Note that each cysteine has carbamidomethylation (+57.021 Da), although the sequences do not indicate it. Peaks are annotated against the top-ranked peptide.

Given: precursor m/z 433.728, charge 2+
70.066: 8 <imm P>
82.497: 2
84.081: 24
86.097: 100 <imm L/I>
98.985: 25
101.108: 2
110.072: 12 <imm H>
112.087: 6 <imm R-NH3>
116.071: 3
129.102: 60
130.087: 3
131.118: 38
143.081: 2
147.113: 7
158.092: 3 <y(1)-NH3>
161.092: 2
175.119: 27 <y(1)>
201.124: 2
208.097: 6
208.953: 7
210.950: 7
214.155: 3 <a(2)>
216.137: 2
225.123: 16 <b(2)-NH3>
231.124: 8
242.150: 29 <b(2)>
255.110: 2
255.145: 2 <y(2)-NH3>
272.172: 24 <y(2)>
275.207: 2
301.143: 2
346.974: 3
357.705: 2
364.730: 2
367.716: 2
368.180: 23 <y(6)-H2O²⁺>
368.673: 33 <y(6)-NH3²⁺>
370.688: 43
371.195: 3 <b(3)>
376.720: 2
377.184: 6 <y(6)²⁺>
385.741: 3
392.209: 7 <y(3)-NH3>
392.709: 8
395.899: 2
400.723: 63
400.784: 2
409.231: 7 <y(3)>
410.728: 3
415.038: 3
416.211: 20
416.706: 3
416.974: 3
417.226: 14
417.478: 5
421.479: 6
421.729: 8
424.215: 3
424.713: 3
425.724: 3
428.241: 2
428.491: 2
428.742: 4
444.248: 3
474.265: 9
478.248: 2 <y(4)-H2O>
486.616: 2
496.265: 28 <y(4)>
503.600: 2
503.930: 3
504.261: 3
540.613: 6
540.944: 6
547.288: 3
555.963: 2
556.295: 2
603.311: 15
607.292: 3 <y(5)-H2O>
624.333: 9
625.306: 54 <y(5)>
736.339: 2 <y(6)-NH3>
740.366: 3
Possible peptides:
1. LQESHPR: 0.99
Modifications: none; Chemical formula: C36H59N13O12; Calculated monoisotopic mass: 865.4406 Da; Intensity explained: 45%; Backbone bonds with an ion: 6 of 6; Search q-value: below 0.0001; Residues the ladder does not order: none

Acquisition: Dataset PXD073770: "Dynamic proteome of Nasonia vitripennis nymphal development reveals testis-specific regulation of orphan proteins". The sample comes from Nasonia vitripennis. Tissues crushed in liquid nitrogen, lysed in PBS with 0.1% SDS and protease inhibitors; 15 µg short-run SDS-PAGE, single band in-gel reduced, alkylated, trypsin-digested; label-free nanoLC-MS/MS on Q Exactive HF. Digest: trypsin. Instrument = Q Exactive HF.